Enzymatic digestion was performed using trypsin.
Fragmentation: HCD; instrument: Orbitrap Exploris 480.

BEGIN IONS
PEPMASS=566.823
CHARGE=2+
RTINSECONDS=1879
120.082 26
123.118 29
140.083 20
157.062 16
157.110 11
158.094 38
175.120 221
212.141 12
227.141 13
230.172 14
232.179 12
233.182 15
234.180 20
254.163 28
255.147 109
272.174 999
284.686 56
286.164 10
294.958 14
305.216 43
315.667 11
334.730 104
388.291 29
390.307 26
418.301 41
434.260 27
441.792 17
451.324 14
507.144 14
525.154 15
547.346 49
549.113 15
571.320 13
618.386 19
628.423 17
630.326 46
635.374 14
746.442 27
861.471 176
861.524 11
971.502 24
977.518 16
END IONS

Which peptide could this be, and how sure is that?
[TMTpro]-LEAQDPR - 99%

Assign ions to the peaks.
157.11 = y1-H2O, 158.09 = y1-NH3, 175.12 = y1, 254.16 = y2-H2O, 255.15 = y2-NH3, 272.17 = y2, 305.22 = whole tag, 390.31 = a1, 418.30 = b1, 547.35 = b2, 618.39 = b3, 746.44 = b4, 861.47 = b5

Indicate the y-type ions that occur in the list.
y1 and y2.

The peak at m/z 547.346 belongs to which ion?
The peak at m/z 547.346 is assigned to b2, which represents the first 2 residues (LE), charge 1+.

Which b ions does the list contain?
b1, b2, b3, b4 and b5.

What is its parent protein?
Polycomb protein SCMH1 (Scmh1, Q8K214), residues 64 to 70.